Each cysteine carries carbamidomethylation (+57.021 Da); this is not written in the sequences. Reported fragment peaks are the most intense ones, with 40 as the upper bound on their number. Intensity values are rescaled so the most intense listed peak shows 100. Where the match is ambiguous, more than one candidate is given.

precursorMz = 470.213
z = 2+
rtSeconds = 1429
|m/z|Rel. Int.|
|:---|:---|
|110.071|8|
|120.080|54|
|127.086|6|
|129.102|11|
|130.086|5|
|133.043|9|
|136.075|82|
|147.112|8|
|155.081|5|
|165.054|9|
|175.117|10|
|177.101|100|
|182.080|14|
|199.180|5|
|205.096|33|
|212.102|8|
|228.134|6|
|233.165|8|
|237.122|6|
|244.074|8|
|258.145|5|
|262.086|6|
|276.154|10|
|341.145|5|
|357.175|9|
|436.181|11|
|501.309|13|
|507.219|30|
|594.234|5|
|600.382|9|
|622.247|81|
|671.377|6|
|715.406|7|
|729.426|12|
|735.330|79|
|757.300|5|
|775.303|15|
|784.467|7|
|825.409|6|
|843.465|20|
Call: GFLDACEK - very strong
Modifications: only the fixed ones
Chemical formula: C40H62N10O14S
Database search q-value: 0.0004
Taxon: Homo sapiens
Measured neutral mass: 938.411 Da
Order not fixed by the main ion series: G1-F2
Peak labels: 147.112 y1, 276.154 y2, 436.181 y3, 507.219 y4, 622.247 y5, 735.330 y6, 205.096 b2, 129.102 y1-18, 130.086 y1-17, 258.145 y2-18, 775.303 b7-18, 177.101 a2, 120.080 immonium F, 133.043 immonium C(cam)

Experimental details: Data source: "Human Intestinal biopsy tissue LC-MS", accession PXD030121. Taxon: Homo sapiens. Biopsy ground in liquid nitrogen, TCA/acetone precipitation, urea solubilisation, reduction/alkylation, trypsin digestion; EASY-nLC 1200 nanoflow LC, Orbitrap Exploris 480, label-free. Sample conditions: material: colon biopsy tissue; clinical group: severe ulcerative colitis; treatment: none (no infliximab history). Proteins were proteolysed with trypsin. Which instrument and fragmentation? Orbitrap Exploris 480 and HCD.